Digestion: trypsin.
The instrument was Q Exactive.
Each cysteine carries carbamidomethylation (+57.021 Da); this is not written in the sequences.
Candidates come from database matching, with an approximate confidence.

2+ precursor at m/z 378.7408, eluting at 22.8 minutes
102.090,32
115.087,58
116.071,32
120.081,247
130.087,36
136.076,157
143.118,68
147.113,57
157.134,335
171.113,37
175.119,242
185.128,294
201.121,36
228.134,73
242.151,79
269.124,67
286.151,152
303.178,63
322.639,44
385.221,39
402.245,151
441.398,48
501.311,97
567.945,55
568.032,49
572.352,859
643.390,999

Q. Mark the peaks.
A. 143.118 = AV-CO internal; 157.134 = a2; 171.113 = AV internal; 175.119 = y1; 185.128 = b2; 228.134 = VQ internal; 242.151 = AAV internal; 286.151 = y2-NH3; 303.178 = y2; 385.221 = y3-NH3; 402.245 = y3; 501.311 = y4; 572.352 = y5; 643.390 = y6

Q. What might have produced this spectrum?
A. IAAVVQR
Est. probability: 99%
Other contenders: nothing close

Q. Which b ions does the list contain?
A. b2.

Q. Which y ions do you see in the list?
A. y1, y2, y3, y4, y5 and y6.

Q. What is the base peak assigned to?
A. m/z 643.390 is due to y6, that is, the last 6 residues (AAVVQR), charge 1+.

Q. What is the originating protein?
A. MBL fold metallo-hydrolase (FUT82_13275, A0A0B7GRV1, Treponema phagedenis), residues 25 to 31 (other genes whose proteins hold it: 1).